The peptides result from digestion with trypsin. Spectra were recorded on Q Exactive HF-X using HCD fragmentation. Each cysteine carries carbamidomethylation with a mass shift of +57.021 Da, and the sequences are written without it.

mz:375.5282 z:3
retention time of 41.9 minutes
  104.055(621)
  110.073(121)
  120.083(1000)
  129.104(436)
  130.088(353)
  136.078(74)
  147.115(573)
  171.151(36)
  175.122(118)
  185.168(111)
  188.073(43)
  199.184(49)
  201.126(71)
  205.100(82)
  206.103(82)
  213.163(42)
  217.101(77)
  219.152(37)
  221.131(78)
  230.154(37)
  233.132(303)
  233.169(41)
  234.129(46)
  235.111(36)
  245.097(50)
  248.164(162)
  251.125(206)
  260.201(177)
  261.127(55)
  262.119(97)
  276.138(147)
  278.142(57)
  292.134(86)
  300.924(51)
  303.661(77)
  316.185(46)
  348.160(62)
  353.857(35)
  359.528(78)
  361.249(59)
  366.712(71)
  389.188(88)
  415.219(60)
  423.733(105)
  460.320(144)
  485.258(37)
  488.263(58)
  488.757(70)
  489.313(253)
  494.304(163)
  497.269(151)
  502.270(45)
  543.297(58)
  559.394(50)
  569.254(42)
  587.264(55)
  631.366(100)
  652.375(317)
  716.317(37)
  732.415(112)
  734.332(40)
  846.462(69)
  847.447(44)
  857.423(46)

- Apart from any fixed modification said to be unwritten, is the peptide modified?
  No, there is none to report.

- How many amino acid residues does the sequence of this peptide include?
  9 residues in total.

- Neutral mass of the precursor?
  1123.563 Da, obtained as 3 × (m/z − 1.00728).

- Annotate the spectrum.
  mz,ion
147.115,y1
260.201,y2
494.304,y4
631.366,y5
316.185,y5^2
732.415,y6
366.712,y6^2
846.462,y7
423.733,y7^2
497.269,y8^2
129.104,y1-H2O
130.088,y1-NH3
415.219,y7-NH3^2
488.263,y8-H2O^2
488.757,y8-NH3^2
251.125,a2
217.101,int SF-H2O
235.111,int SF
485.258,int HSFI
104.055,imm(M)
110.073,imm(H)
120.083,imm(F)

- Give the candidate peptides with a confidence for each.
  MFNTHSFIK [99%]

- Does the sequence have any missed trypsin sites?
  No, none.

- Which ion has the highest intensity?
  Identity of m/z 120.083: imm(F) - the immonium ion of phenylalanine.

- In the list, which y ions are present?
  y1, y2, y4, y5, y6, y7 and y8.